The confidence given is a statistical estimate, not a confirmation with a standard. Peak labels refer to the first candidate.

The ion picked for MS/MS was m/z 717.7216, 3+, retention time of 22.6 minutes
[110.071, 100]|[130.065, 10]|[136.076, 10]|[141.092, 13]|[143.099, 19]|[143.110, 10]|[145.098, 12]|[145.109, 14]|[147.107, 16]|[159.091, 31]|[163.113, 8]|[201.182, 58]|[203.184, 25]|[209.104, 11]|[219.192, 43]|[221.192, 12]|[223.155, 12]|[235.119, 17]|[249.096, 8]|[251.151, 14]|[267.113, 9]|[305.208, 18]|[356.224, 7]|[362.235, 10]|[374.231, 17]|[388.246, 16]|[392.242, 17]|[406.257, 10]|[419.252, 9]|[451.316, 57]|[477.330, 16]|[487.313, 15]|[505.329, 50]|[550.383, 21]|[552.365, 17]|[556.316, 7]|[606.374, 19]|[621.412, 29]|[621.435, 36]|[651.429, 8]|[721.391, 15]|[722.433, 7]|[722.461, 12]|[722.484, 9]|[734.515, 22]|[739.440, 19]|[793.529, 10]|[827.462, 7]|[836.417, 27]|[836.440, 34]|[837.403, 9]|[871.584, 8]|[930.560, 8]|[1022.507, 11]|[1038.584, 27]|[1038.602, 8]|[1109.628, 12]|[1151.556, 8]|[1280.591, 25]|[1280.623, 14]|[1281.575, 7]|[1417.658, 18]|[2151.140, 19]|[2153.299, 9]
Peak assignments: 451.316 [y1 +K(itraq8)] | 550.383 [y2 +V] | 621.435 [y3 +A] | 734.515 [y4 +L] | 392.242 [b1 +(itraq8)-S] | 505.329 [b2 +L] | 606.374 [b3 +T] | 721.391 [b4 +N(deam)] | 836.440 [b5 +D] | 1022.507 [b6 +W] | 1151.556 [b7 +E] | 1280.591 [b8 +E] | 1417.658 [b9 +H] | 556.316 [y7-H2O++] | 487.313 [b2-H2O] | 477.330 [a2] | 2151.140 [prec] | 223.155 [internal HL-CO] | 251.151 [internal HL] | 110.071 [H immonium] | 159.091 [W immonium]
Leading candidate: (itraq8)-SLTN(deam)DWEEHLAVK(itraq8) [high]
Modified residues: an iTRAQ 8-plex tag on the N-terminus, deamidation on N4 and an iTRAQ 8-plex tag on K13 | Molecular formula: C82[13C]14H151N23[15N]2O30 | Explained intensity: 47% | Source protein: Histidine kinase/HSP90-like ATPase domain-containing protein (Ahy_B01g052015, A0A445AND8) | Protein's organism: Arachis hypogaea | Observed mass: 2150.143 Da

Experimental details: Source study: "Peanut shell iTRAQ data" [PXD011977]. Sample: Arachis hypogaea. Sample conditions: run type: fraction series; material: shell; extract: high-pH reversed-phase peptide fraction; itraq channels: mixed treatment conditions. The proteins were cleaved with trypsin. Instrument | TripleTOF 5600.